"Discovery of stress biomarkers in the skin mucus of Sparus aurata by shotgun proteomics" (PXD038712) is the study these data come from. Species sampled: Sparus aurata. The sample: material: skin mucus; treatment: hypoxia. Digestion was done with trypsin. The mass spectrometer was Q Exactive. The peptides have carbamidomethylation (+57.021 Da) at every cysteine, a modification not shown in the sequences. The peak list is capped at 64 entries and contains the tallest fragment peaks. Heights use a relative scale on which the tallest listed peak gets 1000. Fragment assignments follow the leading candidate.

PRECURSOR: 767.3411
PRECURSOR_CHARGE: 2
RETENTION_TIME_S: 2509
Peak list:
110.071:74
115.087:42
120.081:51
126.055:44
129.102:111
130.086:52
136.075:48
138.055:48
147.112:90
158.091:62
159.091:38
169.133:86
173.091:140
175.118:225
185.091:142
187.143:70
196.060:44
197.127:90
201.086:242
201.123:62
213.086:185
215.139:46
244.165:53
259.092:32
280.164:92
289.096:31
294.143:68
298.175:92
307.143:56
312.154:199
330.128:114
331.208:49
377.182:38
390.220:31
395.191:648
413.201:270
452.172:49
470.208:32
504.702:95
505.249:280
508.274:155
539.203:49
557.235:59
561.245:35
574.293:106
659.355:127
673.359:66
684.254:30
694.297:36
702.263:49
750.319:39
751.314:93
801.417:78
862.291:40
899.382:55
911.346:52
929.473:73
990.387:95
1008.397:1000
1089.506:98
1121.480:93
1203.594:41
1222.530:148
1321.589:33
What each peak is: 147.11 y1+ +K | 307.14 y2+ +C | 470.21 y3+ +Y | 557.24 y4+ +S | 694.30 y5+ +H | 751.31 y6+ +G | 911.35 y7+ +C | 1008.40 y8+ +P | 504.70 y8++ | 1121.48 y9+ +I | 561.25 y9++ | 1222.53 y10+ +T | 1321.59 y11+ +V | 213.09 b2+ +DP | 312.15 b3+ +V | 413.20 b4+ +T | 129.10 y1-H2O+ | 130.09 y1-NH3+ | 990.39 y8-H2O+ | 294.14 b3-H2O+ | 395.19 b4-H2O+ | 508.27 b5-H2O+ | 185.09 a2+ | 169.13 internal PV-CO | 187.14 internal TI-CO | 197.13 internal PV | 201.12 internal VT | 215.14 internal TI | 280.16 internal PVT-H2O | 298.18 internal PVT | 452.17 internal PCGH | 539.20 internal PCGHS | 702.26 internal PCGHSY | 110.07 H immonium | 136.08 Y immonium
ID: DPVTIPCGHSYCK (prob. 99%)
Mods: only the fixed ones | Elemental formula: C65H100N18O21S2 | Calculated monoisotopic mass: 1532.6752 Da | Precursor error: -4.9 ppm | Explained intensity: 66% | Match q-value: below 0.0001
Likely interfering peptide: AEELCQQVNEGVR (2+), giving 175.12 y1+ | 201.09 b2+ | 330.13 b3+ | 331.21 y3+ | 574.29 y5+ | 673.36 y6+ | 801.42 y7+ | 929.47 y8+ | 1089.51 y9+